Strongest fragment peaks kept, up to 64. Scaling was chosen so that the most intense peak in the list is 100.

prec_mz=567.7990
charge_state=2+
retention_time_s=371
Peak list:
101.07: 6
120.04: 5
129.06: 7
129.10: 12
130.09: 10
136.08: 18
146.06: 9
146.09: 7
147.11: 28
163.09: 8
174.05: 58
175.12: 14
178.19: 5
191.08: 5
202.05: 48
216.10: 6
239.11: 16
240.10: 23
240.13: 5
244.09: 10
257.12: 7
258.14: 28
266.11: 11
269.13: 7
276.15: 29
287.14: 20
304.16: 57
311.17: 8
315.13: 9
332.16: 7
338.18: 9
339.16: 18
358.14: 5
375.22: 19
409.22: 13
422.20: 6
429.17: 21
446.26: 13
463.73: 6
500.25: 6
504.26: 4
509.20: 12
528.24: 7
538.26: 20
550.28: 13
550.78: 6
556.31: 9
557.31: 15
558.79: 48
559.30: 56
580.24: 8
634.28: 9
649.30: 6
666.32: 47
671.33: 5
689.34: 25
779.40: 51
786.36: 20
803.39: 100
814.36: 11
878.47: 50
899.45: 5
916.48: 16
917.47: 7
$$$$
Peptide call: QQVLQEAYR (confidence 99%)
Mods: none
Theoretical neutral mass: 1133.5829 Da
Bond coverage: 7 of 8
Precursor neutral mass: 1133.583 Da
Stretches of unproven order: none
Fragment matches:
559.30: parent-H2O(2+)+i
779.40: y(6)
878.47: y(7)
558.79: parent-H2O(2+)
666.32: y(5)
240.10: b(2)-NH3
538.26: y(4)
136.08: imm Y
339.16: b(3)-NH3
239.11: b(2)-H2O
175.12: y(1)
409.22: y(3)
338.18: y(2)
257.12: b(2)
649.30: y(5)-NH3
101.07: a(1)

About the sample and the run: Peptides were generated by digestion with trypsin. Data were collected on Orbitrap Fusion Lumos.